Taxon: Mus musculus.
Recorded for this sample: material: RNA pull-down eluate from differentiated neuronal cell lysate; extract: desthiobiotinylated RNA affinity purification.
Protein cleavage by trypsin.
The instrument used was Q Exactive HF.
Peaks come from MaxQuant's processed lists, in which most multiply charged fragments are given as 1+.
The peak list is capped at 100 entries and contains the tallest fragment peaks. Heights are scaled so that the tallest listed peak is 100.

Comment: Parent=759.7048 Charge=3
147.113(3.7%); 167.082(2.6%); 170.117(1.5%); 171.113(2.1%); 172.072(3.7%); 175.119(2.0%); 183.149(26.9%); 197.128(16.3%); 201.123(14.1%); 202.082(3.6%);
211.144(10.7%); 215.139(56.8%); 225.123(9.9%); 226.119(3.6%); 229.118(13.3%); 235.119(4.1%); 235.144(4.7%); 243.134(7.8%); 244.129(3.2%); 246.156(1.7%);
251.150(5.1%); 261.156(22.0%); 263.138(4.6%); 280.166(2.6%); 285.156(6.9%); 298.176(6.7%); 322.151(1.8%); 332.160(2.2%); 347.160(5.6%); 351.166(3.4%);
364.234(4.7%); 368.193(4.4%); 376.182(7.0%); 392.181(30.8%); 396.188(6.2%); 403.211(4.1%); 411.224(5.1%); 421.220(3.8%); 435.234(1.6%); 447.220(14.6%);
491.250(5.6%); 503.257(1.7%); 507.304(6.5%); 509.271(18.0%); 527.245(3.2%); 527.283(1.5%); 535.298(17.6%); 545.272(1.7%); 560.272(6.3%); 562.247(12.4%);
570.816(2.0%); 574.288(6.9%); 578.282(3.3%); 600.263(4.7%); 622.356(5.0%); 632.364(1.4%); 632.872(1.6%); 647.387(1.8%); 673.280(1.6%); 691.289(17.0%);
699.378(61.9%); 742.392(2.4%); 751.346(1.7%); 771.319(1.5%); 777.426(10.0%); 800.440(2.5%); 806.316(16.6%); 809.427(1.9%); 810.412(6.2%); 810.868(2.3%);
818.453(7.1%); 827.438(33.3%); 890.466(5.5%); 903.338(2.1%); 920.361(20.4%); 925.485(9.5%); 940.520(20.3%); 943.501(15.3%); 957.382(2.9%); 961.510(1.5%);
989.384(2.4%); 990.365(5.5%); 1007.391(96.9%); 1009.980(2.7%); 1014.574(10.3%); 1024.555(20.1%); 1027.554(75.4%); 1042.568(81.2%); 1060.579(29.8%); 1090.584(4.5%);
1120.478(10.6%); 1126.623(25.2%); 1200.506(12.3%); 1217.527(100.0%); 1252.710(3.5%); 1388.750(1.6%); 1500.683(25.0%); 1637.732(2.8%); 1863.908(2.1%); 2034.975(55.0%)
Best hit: EIGNLLHPSVPISNDEDADNK
Chance of being right: 0.99
Chemical formula: C96H153N27O37
Theoretical neutral mass: 2276.0921 Da
Precursor mass error: +0.2 ppm
Explained intensity: 65%
Cleavages seen: 17 of 20
Protein match: Serine--tRNA ligase, cytoplasmic (Sars1, P26638)
Organism: Mus musculus
Observed mass: 2276.093 Da
Peak assignments:
ion	m/z
y1+	147.113
internal IG	171.113
internal GN	172.072
internal PI-CO	183.149
internal VP	197.128
internal IS	201.123
internal SN	202.082
internal PI	211.144
a2+	215.139
b2-H2O+	225.123
internal HP	235.119
b2+	243.134
y2-NH3+	244.129
internal LH	251.150
y2+	261.156
internal PIS-H2O	280.166
internal IGN	285.156
internal PIS	298.176
internal HPS	322.151
internal LLH	364.234
y3+	376.182
b4-H2O+	396.188
internal HPSV	421.220
internal LHPS	435.234
y4+	447.220
b5-H2O+	509.271
internal PISND	527.245
b5+	527.283
y5+	562.247
y11-H2O++	600.263
b6-H2O+	622.356
y6-H2O+	673.280
y6+	691.289
b7+	777.426
y7+	806.316
y15-NH3++	810.868
y8-NH3+	903.338
y8+	920.361
b9-H2O+	943.501
b9+	961.510
y9-H2O+	989.384
y9-NH3+	990.365
y9+	1007.391
b10-H2O+	1042.568
b10+	1060.579
y10+	1120.478
y11-NH3+	1200.506
y11+	1217.527
b12-H2O+	1252.710
y14+	1500.683
y15+	1637.732
y17+	1863.908
y19+	2034.975